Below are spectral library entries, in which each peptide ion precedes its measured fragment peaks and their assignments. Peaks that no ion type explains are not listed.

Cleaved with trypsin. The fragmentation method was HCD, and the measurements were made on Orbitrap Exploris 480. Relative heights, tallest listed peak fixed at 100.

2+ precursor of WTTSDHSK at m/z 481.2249
110.072  28 = imm. H
129.103  31 = y1-18
130.087  18 = y1-17
147.114  20 = y1
159.093  100 = imm. W
260.140  13 = a2
288.135  15 = b2
371.206  32 = y3
472.714  46 = prec-17^2+
573.263  17 = y5
674.311  86 = y6
775.358  88 = y7
Probability correct: 99%

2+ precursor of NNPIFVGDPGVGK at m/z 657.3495
120.081  33 = imm. F
129.103  48 = y1-18
212.068  17 = b2-17
229.094  28 = b2
326.147  17 = b3
422.206  13 = b4-17
457.279  100 = y5
629.331  41 = y7
728.397  31 = y8
875.466  84 = y9
1085.605  32 = y11
Probability correct: 99%

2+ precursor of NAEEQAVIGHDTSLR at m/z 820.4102
102.055  5 = imm. E
158.093  13 = a2
175.121  10 = y1
186.088  35 = b2
298.106  6 = b3-17
315.132  22 = b3
369.143  7 = EEQ-18 internal
387.150  6 = EEQ internal
444.174  18 = b4
476.282  22 = y4
572.236  11 = b5
590.317  8 = y11-17^2+
591.316  14 = y5
598.828  6 = y11^2+
626.246  15 = b6-17
643.271  34 = b6
654.344  5 = y12-18^2+
663.349  7 = y12^2+
727.873  9 = y13^2+
728.370  35 = y6
742.334  13 = b7
768.379  8 = y7-17
785.394  100 = y7
811.394  9 = prec-18^2+
811.895  22 = prec-17^2+
898.479  85 = y8
997.551  55 = y9
1068.588  55 = y10
1196.638  24 = y11
1325.681  20 = y12
1454.747  12 = y13
Probability correct: 99%